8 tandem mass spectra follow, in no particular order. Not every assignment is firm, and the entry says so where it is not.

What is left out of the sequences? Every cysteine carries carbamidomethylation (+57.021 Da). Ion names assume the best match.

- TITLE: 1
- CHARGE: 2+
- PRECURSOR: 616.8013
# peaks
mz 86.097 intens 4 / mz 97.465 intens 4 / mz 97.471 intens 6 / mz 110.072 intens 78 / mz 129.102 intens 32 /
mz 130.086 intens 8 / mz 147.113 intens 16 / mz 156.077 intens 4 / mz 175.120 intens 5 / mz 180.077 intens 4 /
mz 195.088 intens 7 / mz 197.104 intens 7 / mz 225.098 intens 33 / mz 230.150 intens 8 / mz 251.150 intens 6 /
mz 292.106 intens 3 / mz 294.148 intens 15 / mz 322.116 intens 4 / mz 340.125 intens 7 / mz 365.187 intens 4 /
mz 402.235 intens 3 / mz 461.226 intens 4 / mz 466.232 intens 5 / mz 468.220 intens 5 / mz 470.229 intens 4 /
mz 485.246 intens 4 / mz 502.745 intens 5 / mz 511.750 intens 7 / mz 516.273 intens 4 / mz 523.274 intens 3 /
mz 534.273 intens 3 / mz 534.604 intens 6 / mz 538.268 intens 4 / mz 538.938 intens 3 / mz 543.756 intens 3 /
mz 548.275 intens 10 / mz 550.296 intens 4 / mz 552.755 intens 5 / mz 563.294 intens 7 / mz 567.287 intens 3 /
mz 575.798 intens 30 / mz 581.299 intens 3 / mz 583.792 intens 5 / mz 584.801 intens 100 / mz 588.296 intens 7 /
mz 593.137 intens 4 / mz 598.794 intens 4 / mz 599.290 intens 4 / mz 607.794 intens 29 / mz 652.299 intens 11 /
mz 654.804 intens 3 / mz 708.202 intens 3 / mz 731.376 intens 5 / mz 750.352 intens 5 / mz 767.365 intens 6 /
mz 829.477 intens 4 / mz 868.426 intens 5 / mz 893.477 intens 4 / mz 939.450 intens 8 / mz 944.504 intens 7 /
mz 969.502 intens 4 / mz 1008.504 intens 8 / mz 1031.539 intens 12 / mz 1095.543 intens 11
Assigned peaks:
86.10	imm. L/I
110.07	imm. H
129.10	y1-H2O
130.09	y1-NH3
147.11	y1
197.10	a2
225.10	b2
230.15	y2-CH4SO
294.15	y2
322.12	b3-H2O
340.13	b3
365.19	y3
402.24	y4-CH4SO
461.23	b9-H2O++
466.23	y4
468.22	b4
470.23	b9++
516.27	y10-CH4SO++
543.76	b10++
548.28	y10++
563.29	b5-H2O
581.30	b5
584.80	prec-CH4SO++
588.30	y6-CH4SO
607.79	prec-H2O++
652.30	y6
750.35	b7-NH3
767.37	b7
829.48	y8-CH4SO
868.43	b8
893.48	y8
939.45	b9
944.50	y9-CH4SO
1008.50	y9
1031.54	y10-CH4SO
1095.54	y10
Proposed peptide: HSDKIGETAM(ox)K (0.99)
Calculated mass: 1231.5867 Da
Explained intensity: 76%
Bond coverage: 9 of 10
Order taken from the database: G6-E7

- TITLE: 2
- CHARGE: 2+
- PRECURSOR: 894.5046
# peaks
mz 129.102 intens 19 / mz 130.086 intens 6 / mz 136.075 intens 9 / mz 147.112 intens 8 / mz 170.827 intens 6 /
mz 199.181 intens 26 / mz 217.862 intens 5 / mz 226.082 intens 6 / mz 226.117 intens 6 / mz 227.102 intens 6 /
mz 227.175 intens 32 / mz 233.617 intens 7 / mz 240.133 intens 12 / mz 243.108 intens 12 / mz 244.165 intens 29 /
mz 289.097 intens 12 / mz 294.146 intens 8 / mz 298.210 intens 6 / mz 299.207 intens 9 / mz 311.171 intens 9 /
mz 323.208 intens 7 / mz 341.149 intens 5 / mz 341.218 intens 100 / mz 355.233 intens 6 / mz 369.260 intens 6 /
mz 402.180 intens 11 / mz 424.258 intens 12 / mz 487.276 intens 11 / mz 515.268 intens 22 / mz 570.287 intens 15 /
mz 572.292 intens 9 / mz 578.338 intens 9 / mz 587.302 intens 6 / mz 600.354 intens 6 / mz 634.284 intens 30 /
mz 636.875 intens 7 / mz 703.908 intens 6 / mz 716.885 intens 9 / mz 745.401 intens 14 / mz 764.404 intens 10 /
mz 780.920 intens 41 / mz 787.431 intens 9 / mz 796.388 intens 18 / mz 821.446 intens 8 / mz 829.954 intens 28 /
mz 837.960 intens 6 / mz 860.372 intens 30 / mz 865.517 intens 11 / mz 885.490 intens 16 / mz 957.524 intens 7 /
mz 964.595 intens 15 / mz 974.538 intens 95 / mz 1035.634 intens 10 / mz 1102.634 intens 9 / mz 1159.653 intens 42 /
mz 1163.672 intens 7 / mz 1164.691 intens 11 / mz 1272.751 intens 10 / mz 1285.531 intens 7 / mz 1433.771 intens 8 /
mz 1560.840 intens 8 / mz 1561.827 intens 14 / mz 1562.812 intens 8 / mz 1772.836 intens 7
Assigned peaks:
129.10	y1-H2O
130.09	y1-NH3
147.11	y1
199.18	a2
227.18	b2
289.10	int. AGC
298.21	b3
299.21	int. IGK
355.23	b4
402.18	int. IAGC
487.28	a5
515.27	b5
578.34	y4
636.88	y11++
716.89	y12++
745.40	y13++
764.40	y6
780.92	y14++
885.49	prec-NH3++
957.52	y8-NH3
974.54	y8
1102.63	y9
1159.65	y10
1272.75	y11
1560.84	y14
1561.83	y14 isotope
1562.81	y14 2nd isotope
Proposed peptide: LIAGCIGKPLGEQFRK with an M+1 precursor (0.99)
Calculated mass: 1785.9924 Da
Explained intensity: 49%
Bond coverage: 10 of 15
Order taken from the database: P9-L10, G11-E12, Q13-R15

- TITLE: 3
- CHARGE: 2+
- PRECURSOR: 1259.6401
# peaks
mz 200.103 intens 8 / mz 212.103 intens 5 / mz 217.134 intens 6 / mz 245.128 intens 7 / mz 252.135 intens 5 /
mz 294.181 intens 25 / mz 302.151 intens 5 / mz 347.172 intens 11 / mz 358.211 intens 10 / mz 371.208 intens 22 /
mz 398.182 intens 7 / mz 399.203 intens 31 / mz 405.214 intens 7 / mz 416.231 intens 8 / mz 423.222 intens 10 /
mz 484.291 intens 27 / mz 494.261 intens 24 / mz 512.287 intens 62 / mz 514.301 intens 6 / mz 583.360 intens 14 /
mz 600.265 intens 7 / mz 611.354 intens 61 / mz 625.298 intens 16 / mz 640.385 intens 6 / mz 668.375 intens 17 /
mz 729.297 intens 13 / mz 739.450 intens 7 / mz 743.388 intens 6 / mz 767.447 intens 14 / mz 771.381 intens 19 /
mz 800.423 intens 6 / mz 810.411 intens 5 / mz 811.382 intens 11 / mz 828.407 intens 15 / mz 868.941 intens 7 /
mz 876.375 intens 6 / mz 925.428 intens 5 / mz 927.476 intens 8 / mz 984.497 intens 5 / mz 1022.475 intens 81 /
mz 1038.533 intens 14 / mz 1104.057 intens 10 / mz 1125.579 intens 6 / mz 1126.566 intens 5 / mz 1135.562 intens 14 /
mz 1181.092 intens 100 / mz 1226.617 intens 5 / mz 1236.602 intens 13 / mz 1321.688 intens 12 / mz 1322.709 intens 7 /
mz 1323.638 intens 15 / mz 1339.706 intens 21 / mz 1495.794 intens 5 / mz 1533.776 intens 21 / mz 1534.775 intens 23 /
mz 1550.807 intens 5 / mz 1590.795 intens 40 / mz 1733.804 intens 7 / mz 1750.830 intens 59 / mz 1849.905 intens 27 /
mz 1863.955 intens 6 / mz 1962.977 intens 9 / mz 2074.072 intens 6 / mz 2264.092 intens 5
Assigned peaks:
212.10	int. PN
217.13	int. PF-CO
245.13	int. PF
252.14	int. PGP
294.18	y2
302.15	int. GPF
358.21	int. PFL
398.18	int. PNW
399.20	int. PGPF
405.21	y3-H2O
423.22	y3
494.26	y4
512.29	int. PGPFL
600.27	int. PNWMA
611.35	int. PGPFLV
625.30	y5
640.39	a7
668.38	b7
729.30	int. PNWMAE
739.45	a8
767.45	b8
811.38	y6
925.43	y7
927.48	b9
984.50	b10
1022.48	y8
1104.06	y19++
1135.56	y9
1181.09	y21++
1236.60	y10
1323.64	y11
1495.79	b15
1533.78	y13
1534.78	y13 isotope
1590.80	y14
1733.80	y15-NH3
1750.83	y15
1849.91	y16
1962.98	y17
Proposed peptide: GVPGPFLVCGPLSTLPNWMAEFK with an M+1 precursor (0.99)
Calculated mass: 2516.2596 Da
Explained intensity: 76%
Bond coverage: 17 of 22
Order taken from the database: G1-V2, P3-G4, P5-F6, P11-L12, F22-K23

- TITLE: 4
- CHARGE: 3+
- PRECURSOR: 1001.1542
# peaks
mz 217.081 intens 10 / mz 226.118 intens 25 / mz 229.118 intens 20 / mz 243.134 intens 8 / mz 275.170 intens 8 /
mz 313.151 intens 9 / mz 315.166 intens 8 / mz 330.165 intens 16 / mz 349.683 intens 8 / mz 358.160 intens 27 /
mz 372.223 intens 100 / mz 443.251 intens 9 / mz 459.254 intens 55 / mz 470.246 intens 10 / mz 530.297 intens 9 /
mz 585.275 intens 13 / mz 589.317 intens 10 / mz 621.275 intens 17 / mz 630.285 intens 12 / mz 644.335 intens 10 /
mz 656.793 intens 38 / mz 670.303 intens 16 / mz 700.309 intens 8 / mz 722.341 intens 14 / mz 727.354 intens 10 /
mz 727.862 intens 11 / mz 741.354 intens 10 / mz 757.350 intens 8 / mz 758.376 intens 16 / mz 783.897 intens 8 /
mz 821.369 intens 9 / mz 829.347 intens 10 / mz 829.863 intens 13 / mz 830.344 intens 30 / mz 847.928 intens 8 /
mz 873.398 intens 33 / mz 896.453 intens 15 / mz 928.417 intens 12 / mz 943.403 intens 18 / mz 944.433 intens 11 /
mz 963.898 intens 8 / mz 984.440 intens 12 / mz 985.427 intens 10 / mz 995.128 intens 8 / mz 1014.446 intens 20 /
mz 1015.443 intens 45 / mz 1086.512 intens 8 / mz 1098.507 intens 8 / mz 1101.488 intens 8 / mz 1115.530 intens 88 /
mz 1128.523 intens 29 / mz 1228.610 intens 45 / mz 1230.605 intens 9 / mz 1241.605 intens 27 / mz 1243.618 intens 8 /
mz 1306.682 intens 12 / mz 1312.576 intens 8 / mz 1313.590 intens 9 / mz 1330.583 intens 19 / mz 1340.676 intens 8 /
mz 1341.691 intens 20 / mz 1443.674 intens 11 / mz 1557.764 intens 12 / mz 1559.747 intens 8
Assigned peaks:
217.08	int. SE
226.12	int. PQ
229.12	b2
243.13	int. EL
275.17	y2
313.15	int. PSQ
330.17	a3
358.16	b3
372.22	y3
443.25	int. ISEL
459.25	y4
530.30	y5
644.34	y6
670.30	b6
727.35	y13-NH3++
727.86	y13-NH3++ isotope
741.35	y7-NH3
758.38	y7
830.34	b7
873.40	y8
943.40	b8
984.44	y9-H2O
985.43	y9-NH3
995.13	prec-NH3+++
1014.45	b9
1015.44	b9 isotope
1098.51	y10-NH3
1101.49	b10
1115.53	y10
1228.61	y11
1312.58	b13-H2O
1313.59	b13-H2O isotope
1330.58	b13
1341.69	y12
1443.67	b14
1557.76	y14
Proposed peptide: VEEPSQCLASGTAISELIIEDNNASPQK with an M+1 precursor (0.99)
Calculated mass: 2999.4394 Da
Explained intensity: 69%
Bond coverage: 19 of 27
Order taken from the database: V1-E2, P4-Q6, G11-A13, S15-E16, I19-E20, Q27-K28

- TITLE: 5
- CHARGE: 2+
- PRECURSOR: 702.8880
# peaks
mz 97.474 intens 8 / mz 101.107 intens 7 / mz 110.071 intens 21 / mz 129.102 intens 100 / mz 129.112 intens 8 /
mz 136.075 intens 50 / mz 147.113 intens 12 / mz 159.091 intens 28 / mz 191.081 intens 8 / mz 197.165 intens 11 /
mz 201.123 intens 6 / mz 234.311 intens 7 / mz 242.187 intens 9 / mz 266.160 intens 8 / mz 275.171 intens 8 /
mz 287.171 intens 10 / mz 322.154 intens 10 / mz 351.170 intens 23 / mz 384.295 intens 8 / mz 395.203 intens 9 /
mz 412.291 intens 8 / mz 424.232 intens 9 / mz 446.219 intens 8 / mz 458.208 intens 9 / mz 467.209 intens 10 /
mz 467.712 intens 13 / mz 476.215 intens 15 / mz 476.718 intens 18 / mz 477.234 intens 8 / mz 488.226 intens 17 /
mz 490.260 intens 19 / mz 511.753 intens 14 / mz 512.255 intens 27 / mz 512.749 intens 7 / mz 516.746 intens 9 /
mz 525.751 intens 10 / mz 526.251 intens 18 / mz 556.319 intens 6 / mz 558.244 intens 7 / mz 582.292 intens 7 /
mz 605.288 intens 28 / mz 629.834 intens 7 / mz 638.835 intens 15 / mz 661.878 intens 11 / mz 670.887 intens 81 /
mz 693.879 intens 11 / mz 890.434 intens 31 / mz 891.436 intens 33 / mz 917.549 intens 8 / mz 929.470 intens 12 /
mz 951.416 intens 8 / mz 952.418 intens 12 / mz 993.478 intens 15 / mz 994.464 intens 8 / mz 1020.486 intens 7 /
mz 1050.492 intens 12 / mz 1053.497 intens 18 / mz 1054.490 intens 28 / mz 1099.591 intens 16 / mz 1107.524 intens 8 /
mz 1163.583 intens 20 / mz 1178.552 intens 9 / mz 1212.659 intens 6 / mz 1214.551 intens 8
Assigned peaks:
101.11	a1
110.07	imm. H
129.10	y1-H2O
136.08	imm. Y
147.11	y1
242.19	b2
287.17	y3-CH4SO
351.17	y3
384.30	a4
412.29	b4
424.23	y4-CH4SO
488.23	y4
556.32	b11++
582.29	y11++
629.83	b12++
638.84	y12++
670.89	prec-CH4SO++
693.88	prec-H2O++
917.55	b9
993.48	y9
1099.59	y11-CH4SO
1163.58	y11
1212.66	y12-CH4SO
Proposed peptide: KLGLGTAYIHGM(ox)K (0.99)
Calculated mass: 1403.7595 Da
Explained intensity: 47%
Bond coverage: 7 of 12
Order taken from the database: G3-L4, G5-I9

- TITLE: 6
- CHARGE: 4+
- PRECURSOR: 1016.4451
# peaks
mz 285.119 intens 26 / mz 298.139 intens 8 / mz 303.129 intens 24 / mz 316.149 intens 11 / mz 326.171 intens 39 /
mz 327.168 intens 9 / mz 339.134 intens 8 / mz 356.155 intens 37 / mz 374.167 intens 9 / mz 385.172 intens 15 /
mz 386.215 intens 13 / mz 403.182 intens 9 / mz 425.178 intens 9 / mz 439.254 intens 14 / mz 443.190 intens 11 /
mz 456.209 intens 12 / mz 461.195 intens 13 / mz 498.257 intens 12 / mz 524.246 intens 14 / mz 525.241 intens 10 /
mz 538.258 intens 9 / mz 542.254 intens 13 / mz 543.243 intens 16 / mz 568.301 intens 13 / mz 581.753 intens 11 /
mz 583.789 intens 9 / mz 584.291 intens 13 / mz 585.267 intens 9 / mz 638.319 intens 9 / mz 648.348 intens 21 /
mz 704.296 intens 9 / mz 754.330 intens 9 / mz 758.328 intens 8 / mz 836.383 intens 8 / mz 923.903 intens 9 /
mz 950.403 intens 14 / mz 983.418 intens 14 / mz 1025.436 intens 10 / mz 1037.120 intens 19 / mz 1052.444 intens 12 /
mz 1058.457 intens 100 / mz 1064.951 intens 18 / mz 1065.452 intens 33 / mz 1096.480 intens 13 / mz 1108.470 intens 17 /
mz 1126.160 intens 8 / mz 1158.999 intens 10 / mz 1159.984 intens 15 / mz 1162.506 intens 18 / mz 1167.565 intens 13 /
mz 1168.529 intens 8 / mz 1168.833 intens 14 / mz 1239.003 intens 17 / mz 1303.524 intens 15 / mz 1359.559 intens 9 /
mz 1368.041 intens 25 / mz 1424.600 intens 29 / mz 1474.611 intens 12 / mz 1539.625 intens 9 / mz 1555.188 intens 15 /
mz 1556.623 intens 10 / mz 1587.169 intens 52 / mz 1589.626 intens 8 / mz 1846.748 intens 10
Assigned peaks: none made
Proposed peptide: unknown

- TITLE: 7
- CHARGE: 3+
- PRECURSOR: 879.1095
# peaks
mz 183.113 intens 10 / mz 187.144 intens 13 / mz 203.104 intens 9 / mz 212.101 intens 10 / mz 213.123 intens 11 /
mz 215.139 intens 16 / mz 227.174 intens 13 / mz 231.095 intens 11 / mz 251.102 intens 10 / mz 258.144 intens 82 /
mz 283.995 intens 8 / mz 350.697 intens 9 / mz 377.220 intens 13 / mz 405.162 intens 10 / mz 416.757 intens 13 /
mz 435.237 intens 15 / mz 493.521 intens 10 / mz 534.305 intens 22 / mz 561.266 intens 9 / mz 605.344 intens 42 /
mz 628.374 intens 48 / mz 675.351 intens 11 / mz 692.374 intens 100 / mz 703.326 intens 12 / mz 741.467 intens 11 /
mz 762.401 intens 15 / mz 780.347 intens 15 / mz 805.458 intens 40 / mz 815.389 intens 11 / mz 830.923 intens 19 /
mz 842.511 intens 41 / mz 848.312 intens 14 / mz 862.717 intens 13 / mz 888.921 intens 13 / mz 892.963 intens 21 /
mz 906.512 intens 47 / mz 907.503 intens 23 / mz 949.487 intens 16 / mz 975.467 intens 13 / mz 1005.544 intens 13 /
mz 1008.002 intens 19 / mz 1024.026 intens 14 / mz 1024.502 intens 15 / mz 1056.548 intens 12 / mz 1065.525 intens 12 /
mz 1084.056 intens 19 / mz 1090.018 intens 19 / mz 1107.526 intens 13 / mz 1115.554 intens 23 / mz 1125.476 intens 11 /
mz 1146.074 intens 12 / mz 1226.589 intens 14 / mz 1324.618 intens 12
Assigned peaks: none made
Proposed peptide: no reliable match

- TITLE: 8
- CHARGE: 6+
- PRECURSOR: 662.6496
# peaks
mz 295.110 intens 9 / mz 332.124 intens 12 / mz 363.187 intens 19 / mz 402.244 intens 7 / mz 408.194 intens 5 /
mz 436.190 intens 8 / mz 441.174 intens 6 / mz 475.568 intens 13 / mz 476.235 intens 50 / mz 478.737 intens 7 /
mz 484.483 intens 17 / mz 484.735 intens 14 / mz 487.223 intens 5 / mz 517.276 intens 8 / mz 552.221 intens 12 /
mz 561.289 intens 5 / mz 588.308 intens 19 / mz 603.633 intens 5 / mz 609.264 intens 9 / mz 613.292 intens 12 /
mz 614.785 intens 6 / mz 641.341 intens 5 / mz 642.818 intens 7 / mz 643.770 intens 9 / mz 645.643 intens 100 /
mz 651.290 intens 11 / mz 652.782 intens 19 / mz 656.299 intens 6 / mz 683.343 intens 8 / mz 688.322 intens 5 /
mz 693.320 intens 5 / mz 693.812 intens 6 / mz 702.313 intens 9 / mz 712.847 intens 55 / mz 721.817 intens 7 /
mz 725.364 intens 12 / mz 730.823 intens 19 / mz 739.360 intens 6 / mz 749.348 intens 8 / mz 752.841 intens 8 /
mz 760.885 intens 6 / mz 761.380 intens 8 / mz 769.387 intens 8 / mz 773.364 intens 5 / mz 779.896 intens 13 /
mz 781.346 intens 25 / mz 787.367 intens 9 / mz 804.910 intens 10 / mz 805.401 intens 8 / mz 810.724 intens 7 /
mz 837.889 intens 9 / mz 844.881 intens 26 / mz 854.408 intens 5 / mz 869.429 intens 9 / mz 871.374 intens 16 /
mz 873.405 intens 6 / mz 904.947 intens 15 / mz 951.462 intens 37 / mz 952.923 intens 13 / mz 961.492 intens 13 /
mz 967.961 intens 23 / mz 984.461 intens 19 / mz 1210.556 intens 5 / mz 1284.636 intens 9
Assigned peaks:
332.12	int. PM(ox)S
363.19	y6++
402.24	y3
441.17	b4
476.24	y8++
487.22	b9++
517.28	y4
552.22	int. PGMEH
561.29	y10++
588.31	y5
609.26	b11++
613.29	y16+++
642.82	y11++
643.77	b12-H2O++
645.64	y17+++
651.29	int. PGMEHV
652.78	b12++
656.30	b6
683.34	y18+++
693.32	b13-H2O++
693.81	b13-NH3++
702.31	b13++
721.82	b14-H2O++
725.36	y6
730.82	b14++
760.89	y13++
761.38	y20+++
787.37	b15++
844.88	b16++
854.41	y7
951.46	y8
952.92	b18-H2O++
967.96	y17++
1284.64	y11
Proposed peptide: THSDSKPYGPM(ox)SVGLDFSLPGMEHVYGIPEHADNLR with an M+1 precursor (0.99)
Calculated mass: 3968.8462 Da
Explained intensity: 61%
Bond coverage: 21 of 35
Order taken from the database: T1-D4, S5-K6, P7-G9, P10-M11, F17-S18, G21-E23, H24-V25, G27-I28, N34-R36

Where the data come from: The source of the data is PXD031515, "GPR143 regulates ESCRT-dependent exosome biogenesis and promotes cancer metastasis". Organism of origin: Homo sapiens. Instrument = Q Exactive.